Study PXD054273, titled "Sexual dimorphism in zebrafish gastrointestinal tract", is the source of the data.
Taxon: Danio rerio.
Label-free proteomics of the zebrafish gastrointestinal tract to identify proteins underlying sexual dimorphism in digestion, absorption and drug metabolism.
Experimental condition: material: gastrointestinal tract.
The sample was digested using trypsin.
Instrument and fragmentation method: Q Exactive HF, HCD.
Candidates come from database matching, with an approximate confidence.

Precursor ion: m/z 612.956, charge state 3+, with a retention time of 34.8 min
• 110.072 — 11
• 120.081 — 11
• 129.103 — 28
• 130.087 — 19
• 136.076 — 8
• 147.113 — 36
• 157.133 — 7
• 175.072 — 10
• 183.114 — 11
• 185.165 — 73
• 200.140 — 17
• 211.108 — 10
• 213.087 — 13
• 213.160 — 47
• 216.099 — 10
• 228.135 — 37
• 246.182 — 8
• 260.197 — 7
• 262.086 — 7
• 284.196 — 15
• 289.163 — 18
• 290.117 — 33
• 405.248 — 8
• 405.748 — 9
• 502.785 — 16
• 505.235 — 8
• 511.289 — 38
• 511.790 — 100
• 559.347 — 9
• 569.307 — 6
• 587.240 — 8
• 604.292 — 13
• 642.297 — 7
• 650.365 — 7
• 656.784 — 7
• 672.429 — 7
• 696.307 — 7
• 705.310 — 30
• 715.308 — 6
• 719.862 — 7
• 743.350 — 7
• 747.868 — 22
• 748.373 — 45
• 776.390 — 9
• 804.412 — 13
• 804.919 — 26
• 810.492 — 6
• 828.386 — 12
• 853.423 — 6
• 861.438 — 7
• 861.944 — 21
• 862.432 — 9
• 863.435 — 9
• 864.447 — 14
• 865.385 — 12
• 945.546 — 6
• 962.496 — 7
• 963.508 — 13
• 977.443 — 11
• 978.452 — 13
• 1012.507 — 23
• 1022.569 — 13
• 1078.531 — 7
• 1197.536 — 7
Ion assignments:
- 289.16: y(2) +NR
- 505.24: y(4) +TD
- 642.30: y(5) +H
- 743.35: y(6) +T
- 977.44: y(8) +SF
- 1197.54: y(10) +GY
- 656.78: y(11)++ +D
- 705.31: y(12)++ +P
- 213.16: b(2) +IV
- 696.31: y(12)-H2O++
- 185.17: a(2)
- 110.07: imm(H)
- 120.08: imm(F)
- 136.08: imm(Y)
- 978.45: y(8) M+1
Candidate: IVTNPDGYSFTHTDNR
Conf.: 99%
Theoretical neutral mass: 1835.8438 Da | Observed mass: 1835.846 Da | Termini: one end was not made by the enzyme | Residues the ladder does not order: I1-V2, T3-N4, G7-Y8, S9-F10, T13-D14, N15-R16